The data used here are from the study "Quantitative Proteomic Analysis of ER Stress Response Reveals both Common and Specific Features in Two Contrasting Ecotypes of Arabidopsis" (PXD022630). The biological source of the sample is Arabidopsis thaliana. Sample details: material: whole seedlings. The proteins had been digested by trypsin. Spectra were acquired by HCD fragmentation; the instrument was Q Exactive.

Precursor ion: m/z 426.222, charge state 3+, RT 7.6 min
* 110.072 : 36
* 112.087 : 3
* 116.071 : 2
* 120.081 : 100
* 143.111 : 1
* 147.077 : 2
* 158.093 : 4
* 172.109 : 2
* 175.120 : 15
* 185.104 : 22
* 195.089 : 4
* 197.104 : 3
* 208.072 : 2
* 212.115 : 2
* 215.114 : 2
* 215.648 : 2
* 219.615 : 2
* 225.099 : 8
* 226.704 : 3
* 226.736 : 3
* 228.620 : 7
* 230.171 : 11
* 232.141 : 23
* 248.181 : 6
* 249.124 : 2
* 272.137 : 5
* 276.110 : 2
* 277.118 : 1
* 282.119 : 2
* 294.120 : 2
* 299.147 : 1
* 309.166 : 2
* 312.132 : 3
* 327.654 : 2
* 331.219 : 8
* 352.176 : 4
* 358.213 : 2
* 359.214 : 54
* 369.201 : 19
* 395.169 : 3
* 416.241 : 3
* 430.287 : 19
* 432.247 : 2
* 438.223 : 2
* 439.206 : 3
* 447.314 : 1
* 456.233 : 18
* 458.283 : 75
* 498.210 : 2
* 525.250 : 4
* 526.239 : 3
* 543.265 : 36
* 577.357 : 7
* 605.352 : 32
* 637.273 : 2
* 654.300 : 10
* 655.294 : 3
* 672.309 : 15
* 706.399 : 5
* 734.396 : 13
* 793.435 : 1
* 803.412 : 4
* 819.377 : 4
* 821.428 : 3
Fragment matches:
  175.120 y1
  232.141 y2
  369.201 y3
  185.104 y3++
  456.233 y4
  228.620 y4++
  543.265 y5
  272.137 y5++
  672.309 y6
  819.377 y7
  359.214 b1
  458.283 b2
  605.352 b3
  734.396 b4
  821.428 b5
  158.093 y1-NH3
  215.114 y2-NH3
  352.176 y3-NH3
  438.223 y4-H2O
  439.206 y4-NH3
  219.615 y4-H2O++
  525.250 y5-H2O
  526.239 y5-NH3
  654.300 y6-H2O
  327.654 y6-H2O++
  803.412 b5-H2O
  331.219 a1
  430.287 a2
  577.357 a3
  706.399 a4
  793.435 a5
  195.089 int(HG)
  197.104 int(SH-CO)
  225.099 int(SH)
  249.124 int(FE-CO)
  277.118 int(FE)
  282.119 int(SHG)
  294.120 int(SSH-H2O)
  312.132 int(SSH)
  110.072 imm H
  112.087 imm R-NH3
  120.081 imm F
  230.171 tag ion
  655.294 y6-H2O iso1
Suggested sequence: [+229.1629]-EVFESSHGR
Match probability: 90%
Modified residues: a TMT 6/10/11-plex tag on the N-terminus
Elemental formula: C52[13C]4H86N15[15N]O18
Theoretical neutral mass: 1275.6411 Da
Cleavages seen: 8 of 8
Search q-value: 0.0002
Source protein: D-3-phosphoglycerate dehydrogenase 1, chloroplastic (PGDH1, O49485)
Taxon: Arabidopsis thaliana
Neutral mass: 1275.644 Da